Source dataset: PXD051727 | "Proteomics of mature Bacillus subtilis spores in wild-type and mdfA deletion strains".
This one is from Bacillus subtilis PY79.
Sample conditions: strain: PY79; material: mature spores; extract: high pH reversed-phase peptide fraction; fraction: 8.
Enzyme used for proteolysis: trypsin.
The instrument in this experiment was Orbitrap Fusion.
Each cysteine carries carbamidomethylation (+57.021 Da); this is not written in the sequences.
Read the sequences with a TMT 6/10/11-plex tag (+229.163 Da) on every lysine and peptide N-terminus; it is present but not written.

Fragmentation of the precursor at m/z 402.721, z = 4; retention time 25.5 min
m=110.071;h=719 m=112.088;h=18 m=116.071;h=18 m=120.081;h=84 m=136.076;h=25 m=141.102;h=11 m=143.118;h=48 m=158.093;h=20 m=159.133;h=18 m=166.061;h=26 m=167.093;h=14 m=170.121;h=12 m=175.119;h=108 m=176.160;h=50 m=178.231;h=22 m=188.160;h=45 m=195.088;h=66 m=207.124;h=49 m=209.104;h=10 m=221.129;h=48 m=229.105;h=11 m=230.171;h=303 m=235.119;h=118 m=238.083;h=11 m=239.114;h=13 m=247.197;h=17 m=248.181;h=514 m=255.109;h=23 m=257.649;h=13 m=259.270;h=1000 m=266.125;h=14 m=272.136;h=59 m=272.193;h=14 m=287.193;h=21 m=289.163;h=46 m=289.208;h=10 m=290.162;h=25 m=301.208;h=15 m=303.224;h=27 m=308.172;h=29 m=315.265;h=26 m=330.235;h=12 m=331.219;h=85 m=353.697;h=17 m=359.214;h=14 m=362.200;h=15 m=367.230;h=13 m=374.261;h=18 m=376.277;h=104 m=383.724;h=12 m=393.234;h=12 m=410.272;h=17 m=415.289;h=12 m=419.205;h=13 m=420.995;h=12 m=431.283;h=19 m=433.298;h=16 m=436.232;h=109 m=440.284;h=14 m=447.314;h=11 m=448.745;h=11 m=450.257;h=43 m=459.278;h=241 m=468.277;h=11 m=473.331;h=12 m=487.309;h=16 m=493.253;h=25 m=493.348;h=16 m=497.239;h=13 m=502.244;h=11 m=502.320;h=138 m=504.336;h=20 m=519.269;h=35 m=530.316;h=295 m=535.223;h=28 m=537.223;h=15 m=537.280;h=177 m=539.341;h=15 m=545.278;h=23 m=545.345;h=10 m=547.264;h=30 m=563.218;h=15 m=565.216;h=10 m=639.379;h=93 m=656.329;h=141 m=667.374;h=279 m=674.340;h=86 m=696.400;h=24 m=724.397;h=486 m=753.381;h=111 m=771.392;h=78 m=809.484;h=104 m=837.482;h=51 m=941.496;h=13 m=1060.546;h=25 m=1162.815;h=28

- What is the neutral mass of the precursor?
  Mass (neutral) 1606.855 Da, computed as (m/z − 1.00728) × 4.

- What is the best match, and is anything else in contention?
  1. TAGAHGIPHTFNR [secure]

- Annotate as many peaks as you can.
    110.071 Imm-H
  112.088 Imm-R-NH3
  120.081 Imm-F
  158.093 y1-NH3
  167.093 internal-HG-CO
  175.119 y1
  195.088 internal-HG
  207.124 internal-PH-CO
  209.104 internal-AH
  230.171 intact tag
  235.119 internal-PH
  239.114 internal-HT
  266.125 internal-GAH
  272.136 y2-NH3
  289.163 y2
  303.224 a1
  308.172 internal-HGI
  331.219 b1
  353.697 b6-H2O 2+
  374.261 a2
  419.205 y3-NH3
  431.283 a3
  436.232 y3
  459.278 b3
  502.320 a4
  519.269 y4-H2O
  530.316 b4
  537.280 y4
  639.379 a5
  656.329 y5-H2O
  667.374 b5
  674.340 y5
  696.400 a6
  724.397 b6
  753.381 y6-H2O
  771.392 y6
  809.484 a7
  837.482 b7
  941.496 y8
  1060.546 y9-H2O

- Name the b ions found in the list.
  b1, b3, b4, b5, b6 and b7.

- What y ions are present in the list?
  y1, y2, y3, y4, y5, y6 and y8.

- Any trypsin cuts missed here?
  None were missed.

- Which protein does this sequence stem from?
  Glutamate-1-semialdehyde 2,1-aminomutase (hemL, P30949), residues 340 to 352.